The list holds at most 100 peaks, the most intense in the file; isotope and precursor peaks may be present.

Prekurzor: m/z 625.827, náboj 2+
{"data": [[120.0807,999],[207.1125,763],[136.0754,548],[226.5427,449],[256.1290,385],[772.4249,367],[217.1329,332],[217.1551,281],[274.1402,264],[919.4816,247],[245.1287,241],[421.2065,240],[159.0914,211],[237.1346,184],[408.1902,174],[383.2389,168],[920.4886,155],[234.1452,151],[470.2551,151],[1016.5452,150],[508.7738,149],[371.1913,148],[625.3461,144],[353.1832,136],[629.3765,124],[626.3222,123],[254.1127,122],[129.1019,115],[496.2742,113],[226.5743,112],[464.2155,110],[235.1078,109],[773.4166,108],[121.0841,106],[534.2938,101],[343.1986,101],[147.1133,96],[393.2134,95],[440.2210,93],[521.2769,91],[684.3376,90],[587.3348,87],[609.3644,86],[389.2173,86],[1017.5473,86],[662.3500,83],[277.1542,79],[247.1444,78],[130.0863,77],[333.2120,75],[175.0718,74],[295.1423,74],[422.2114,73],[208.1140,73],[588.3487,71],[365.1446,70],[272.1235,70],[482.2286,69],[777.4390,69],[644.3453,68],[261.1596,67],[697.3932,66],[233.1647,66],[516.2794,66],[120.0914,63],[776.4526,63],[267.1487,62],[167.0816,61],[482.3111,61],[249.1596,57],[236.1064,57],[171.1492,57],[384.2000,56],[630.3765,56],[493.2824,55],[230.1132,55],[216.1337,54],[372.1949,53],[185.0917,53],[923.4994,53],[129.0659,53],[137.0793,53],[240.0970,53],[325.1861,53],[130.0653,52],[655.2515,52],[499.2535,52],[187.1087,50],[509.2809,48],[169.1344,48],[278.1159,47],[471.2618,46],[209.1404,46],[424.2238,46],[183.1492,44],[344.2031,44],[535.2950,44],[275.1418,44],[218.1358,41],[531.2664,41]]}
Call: SFPFYIYVSK (0.99)
Modifications: none | Elemental formula: C64H87N11O15 | Cleavages seen: 8 of 9 | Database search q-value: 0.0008 | Taxon: Fervidobacterium changbaicum | Precursor neutral mass: 1249.639 Da | Order not shown by the fragments: S1-F2
Marked peaks:
  120.0807 imm. F
  121.0841 imm. F isotope
  129.1019 y1-H2O
  130.0863 y1-NH3
  136.0754 imm. Y
  137.0793 imm. Y isotope
  147.1133 y1
  207.1125 a2
  208.1140 a2 isotope
  216.1337 y2-H2O
  234.1452 y2
  235.1078 b2
  333.2120 y3
  408.1902 internal PFY
  424.2238 internal FYI
  440.2210 internal YIY
  496.2742 y4
  508.7738 y8++
  521.2769 internal PFYI
  609.3644 y5
  684.3376 internal PFYIY
  772.4249 y6
  919.4816 y7
  920.4886 y7 isotope
  1016.5452 y8
  1017.5473 y8 isotope

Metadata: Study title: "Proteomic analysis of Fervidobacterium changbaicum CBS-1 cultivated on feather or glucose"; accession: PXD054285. Sample: Fervidobacterium changbaicum. Sample conditions: strain: CBS-1; genome: CP026721. The digesting enzyme was trypsin. Spectrometer: Orbitrap Exploris 480.